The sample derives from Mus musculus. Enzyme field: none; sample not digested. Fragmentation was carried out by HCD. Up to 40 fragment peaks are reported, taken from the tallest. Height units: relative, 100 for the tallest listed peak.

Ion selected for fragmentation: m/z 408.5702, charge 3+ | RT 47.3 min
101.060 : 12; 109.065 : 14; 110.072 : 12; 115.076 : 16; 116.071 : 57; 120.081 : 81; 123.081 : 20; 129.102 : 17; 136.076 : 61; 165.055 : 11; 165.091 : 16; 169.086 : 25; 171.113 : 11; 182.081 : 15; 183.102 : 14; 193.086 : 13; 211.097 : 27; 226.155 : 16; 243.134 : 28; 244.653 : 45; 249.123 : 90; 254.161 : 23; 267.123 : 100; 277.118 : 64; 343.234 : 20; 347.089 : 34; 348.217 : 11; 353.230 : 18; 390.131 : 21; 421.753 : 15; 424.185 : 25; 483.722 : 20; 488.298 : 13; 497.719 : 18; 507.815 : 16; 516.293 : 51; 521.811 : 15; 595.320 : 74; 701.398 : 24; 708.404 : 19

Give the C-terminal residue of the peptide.
Tyrosine (Y).

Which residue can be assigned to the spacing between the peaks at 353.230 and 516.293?
The gap comes to 163.063. The residue that fits is tyrosine (Y), residue mass 163.063.

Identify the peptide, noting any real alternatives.
PRVYIGRLSY (near certain, 99%)

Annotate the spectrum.
136.076 is imm. Y | 182.081 is y1 | 254.161 is b2 | 353.230 is b3 | 421.753 is b7++ | 488.298 is a4 | 516.293 is b4 | 521.811 is b9++ | 595.320 is y5 | 708.404 is y6

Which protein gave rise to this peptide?
Serine/arginine-rich splicing factor 4 (Srsf4, Q8VE97), residues 2 to 11; it is shared, with other genes numbering 1.

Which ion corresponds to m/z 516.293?
mz=516.293; ion=b4; description=the first 4 residues (PRVY), charge 1+